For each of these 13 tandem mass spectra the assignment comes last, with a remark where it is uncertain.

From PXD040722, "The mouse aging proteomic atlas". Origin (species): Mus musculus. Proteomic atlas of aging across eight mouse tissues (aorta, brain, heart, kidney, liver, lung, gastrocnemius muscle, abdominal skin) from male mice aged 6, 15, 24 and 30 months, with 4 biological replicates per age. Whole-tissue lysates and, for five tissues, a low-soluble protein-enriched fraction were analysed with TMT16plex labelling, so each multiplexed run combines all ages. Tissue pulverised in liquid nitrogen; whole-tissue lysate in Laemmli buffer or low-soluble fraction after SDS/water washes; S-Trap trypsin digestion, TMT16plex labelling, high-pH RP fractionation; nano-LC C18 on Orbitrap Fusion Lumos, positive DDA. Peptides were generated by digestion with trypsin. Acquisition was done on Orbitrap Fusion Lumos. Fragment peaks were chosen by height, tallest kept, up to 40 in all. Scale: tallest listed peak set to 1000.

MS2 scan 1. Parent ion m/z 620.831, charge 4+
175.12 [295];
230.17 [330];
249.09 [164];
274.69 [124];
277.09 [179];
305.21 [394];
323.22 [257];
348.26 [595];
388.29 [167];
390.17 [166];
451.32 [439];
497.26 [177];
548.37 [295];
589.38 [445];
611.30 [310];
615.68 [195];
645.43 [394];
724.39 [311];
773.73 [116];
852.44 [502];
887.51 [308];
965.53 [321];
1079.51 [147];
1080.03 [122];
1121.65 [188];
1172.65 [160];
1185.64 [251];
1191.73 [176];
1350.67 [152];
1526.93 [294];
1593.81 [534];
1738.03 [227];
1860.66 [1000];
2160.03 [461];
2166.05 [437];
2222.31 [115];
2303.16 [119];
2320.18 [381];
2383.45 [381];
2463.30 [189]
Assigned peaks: -
Top hit: unknown

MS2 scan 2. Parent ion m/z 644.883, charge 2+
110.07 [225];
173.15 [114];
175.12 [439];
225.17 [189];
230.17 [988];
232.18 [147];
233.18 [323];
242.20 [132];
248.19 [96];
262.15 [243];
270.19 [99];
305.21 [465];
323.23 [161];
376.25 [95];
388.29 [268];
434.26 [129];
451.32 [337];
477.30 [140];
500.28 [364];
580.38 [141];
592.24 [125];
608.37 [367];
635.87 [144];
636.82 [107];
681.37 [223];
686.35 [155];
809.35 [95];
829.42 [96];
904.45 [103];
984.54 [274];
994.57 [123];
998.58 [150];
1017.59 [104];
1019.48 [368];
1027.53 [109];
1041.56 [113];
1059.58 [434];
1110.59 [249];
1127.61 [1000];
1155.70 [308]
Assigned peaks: -
Top hit: unassigned

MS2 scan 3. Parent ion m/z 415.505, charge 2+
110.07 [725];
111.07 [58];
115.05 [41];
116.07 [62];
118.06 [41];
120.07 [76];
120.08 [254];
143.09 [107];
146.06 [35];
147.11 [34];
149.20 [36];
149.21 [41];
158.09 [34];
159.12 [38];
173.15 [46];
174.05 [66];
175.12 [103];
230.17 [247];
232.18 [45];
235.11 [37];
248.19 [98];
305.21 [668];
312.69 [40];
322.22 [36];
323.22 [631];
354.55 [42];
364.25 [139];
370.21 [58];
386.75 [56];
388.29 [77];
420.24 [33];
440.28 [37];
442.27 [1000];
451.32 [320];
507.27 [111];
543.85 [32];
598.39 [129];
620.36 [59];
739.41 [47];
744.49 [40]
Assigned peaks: -
Top hit: unknown

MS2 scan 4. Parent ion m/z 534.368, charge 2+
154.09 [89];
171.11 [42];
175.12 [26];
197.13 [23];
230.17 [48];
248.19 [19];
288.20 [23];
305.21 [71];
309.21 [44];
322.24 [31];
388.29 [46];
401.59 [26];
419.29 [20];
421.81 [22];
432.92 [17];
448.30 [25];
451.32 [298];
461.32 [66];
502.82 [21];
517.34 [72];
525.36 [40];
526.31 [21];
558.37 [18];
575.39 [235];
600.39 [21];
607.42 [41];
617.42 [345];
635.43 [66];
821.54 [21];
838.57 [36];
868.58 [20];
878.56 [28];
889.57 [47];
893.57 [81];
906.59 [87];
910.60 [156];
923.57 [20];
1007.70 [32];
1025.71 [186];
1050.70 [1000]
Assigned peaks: -
Top hit: not identified

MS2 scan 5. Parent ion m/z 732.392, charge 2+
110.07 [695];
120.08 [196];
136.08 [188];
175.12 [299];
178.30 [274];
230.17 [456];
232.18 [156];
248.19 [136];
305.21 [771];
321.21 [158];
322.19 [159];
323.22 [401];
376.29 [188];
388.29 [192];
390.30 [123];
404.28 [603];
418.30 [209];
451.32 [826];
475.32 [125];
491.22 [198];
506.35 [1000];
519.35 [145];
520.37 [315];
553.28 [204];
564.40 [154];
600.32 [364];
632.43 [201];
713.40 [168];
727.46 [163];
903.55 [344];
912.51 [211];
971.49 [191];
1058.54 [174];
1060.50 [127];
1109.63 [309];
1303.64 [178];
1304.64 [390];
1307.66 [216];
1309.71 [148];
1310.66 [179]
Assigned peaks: y1 451.32, y2 600.32, y3 713.40, y6 1060.50, b1 404.28, b2 553.28, a1 376.29, tag ion 305.21
Top hit: [+304.2071]-VC[+45.9877]PTIC[+45.9877]K[+304.2071], 75% / another sequence or form, 25%

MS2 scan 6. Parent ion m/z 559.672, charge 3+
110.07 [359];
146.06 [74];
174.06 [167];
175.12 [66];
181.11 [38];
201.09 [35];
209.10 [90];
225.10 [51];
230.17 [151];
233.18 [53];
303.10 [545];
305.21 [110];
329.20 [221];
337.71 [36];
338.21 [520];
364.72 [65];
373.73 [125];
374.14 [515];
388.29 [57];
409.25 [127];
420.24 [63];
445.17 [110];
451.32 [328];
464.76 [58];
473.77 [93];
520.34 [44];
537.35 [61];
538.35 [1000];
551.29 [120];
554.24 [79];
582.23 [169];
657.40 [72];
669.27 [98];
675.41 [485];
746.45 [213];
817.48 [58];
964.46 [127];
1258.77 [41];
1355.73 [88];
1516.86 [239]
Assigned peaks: y1 451.32, y2 538.35, b1 420.24, y2-H2O 520.34, tag ion 305.21
Top hit: (tmtpro)-DK(tmtpro)SAESK(tmtpro), 50% / another sequence or form, 50%

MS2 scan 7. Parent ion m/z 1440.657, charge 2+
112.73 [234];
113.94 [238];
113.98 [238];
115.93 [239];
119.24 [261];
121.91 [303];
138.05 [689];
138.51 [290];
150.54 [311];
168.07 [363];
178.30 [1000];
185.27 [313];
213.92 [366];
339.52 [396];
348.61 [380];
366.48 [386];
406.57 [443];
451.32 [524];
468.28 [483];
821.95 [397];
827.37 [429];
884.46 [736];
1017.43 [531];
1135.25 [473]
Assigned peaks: y8 884.46, b1 468.28, b6 1017.43
Top hit: [+304.2071]-YC[+45.9877]VGDEVSM[+15.9949]ADVC[+45.9877]LVPQVANAER, 60% / another sequence or form, 40%

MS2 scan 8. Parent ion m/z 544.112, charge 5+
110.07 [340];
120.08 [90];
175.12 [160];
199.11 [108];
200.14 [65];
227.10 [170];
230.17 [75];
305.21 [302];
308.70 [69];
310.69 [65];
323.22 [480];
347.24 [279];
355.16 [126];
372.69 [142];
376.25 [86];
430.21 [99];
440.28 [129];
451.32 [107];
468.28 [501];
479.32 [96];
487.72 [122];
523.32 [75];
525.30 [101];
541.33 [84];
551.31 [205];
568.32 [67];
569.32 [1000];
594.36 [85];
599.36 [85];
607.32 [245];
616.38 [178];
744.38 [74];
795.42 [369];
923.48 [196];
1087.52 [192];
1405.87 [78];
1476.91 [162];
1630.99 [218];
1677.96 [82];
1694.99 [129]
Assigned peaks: -
Top hit: none found

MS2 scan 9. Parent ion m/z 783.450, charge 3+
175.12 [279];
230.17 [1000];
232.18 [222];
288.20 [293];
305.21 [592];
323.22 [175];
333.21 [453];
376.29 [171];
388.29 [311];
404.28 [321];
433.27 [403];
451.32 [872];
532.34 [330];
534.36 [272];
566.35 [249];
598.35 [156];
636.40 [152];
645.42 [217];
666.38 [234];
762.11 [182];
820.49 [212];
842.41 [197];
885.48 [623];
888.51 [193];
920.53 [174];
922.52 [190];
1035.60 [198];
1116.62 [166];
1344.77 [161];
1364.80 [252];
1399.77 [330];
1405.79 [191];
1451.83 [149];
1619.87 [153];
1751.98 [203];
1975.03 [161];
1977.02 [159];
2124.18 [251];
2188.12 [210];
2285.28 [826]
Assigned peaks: y1 451.32, y2 598.35, b6 1364.80, b7 1451.83, y2-CH4SO 534.36, y6-CH4SO 920.53, precursor-CH4SO^3+ 762.11, tag ion 305.21
Top hit: (tmtpro)-EQQK(tmtpro)LESIADM(ox)K(tmtpro), 60% / another sequence or form, 40%

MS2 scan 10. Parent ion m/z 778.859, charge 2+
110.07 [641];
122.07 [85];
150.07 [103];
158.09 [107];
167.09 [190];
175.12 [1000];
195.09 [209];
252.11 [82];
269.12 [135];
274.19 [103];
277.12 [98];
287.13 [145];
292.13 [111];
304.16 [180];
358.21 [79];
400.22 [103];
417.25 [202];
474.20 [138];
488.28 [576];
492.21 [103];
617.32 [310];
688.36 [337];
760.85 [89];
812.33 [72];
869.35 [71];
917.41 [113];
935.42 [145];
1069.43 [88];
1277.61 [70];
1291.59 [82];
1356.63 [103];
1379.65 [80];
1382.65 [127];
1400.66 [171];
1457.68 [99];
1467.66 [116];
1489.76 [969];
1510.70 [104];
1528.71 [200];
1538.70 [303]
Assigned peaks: -
Top hit: no peptide assigned

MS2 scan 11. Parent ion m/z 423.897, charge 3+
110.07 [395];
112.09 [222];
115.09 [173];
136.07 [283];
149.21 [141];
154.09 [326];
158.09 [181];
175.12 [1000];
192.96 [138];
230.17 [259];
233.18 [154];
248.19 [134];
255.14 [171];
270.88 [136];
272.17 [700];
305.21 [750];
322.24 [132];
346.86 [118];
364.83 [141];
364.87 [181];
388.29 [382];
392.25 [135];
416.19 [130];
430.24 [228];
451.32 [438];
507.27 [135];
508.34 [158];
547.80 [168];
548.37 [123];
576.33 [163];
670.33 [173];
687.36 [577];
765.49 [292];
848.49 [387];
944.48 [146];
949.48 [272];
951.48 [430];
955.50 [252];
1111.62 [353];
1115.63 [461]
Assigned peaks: -
Top hit: no peptide assigned

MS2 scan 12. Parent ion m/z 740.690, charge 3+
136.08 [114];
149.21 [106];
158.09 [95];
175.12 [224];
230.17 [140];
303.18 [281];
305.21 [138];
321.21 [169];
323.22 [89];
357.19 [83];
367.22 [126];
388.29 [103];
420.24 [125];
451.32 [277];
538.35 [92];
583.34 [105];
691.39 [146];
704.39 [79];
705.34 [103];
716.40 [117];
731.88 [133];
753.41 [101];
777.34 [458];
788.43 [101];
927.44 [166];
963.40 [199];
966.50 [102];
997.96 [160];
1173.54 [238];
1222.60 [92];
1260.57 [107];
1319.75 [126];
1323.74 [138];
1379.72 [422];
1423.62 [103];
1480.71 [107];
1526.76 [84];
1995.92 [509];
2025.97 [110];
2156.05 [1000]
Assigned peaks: y1 175.12, y3 303.18, b4^2+ 367.22, b10 1379.72, b11 1526.76, y1-NH3 158.09, y7-CH4SO 777.34, y9-CH4SO 963.40, y11-CH4SO 1173.54, y12-CH4SO 1260.57, y13-CH4SO 1423.62, b4-NH3 716.40, b6-NH3 966.50, imm. Y 136.08, tag ion 305.21
Top hit: [+304.2071]-GNTRYSPIADM[+15.9949]LC[+45.9877]EAGR, 80% / another sequence or form, 20%

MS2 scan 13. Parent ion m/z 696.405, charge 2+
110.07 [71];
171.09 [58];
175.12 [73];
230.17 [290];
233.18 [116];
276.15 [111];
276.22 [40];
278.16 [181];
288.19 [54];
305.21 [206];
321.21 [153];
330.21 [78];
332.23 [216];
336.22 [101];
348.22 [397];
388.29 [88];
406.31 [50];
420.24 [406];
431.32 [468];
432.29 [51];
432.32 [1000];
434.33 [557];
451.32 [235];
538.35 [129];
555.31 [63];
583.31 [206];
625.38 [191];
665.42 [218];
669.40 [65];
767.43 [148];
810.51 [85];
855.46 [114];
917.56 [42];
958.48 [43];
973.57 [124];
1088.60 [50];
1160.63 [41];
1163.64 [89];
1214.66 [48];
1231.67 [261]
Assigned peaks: y1 451.32, y2 538.35, y3 625.38, b1 420.24, b2 583.31, b4 767.43, a2 555.31, tag ion 305.21
Top hit: (tmtpro)-DYLASSK(tmtpro), 75% / another sequence or form, 25%